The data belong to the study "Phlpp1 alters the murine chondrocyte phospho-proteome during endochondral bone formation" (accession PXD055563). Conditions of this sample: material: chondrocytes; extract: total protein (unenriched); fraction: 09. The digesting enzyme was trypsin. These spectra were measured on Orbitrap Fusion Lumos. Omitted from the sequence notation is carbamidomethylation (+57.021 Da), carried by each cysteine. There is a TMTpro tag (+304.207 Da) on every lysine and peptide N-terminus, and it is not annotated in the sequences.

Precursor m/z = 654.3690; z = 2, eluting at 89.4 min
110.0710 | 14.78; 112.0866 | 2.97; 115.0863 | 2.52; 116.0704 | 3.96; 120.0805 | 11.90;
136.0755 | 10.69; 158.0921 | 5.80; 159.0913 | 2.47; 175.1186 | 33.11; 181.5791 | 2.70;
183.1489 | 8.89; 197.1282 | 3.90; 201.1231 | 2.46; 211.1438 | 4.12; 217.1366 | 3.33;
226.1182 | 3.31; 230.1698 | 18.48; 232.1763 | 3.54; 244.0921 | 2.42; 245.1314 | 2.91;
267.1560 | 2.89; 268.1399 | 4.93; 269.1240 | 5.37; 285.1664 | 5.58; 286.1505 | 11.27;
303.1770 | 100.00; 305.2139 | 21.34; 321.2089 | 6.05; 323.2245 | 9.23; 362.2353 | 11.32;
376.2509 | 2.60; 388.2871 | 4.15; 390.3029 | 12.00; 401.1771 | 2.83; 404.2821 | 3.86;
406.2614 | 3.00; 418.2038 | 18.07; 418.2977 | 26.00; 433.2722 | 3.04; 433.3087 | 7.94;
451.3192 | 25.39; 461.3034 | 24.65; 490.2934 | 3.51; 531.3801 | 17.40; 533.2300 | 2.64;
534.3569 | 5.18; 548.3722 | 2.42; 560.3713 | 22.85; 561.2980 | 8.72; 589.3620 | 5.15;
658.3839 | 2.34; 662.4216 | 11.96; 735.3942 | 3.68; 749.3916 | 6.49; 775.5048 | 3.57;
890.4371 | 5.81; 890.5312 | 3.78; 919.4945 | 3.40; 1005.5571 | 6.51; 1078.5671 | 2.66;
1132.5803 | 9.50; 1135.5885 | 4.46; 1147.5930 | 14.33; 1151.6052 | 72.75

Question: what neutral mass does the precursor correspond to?
Using (m/z − 1.00728) × 2, the mass is 1306.723 Da.

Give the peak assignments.
* 303.1770 = y2
* 175.1186 = y1
* 418.2977 = b1
* 305.2139 = tag ion
* 418.2038 = y3
* 531.3801 = b2
* 390.3029 = a1
* 662.4216 = b3
* 286.1505 = y2-NH3
* 1005.5571 = b6
* 890.4371 = y7
* 158.0921 = y1-NH3
* 285.1664 = y2-H2O
* 890.5312 = b5
* 775.5048 = b4
* 112.0866 = immonium R-NH3
* 401.1771 = y3-NH3
* 533.2300 = y4

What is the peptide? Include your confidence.
LLMLDDQR, 99%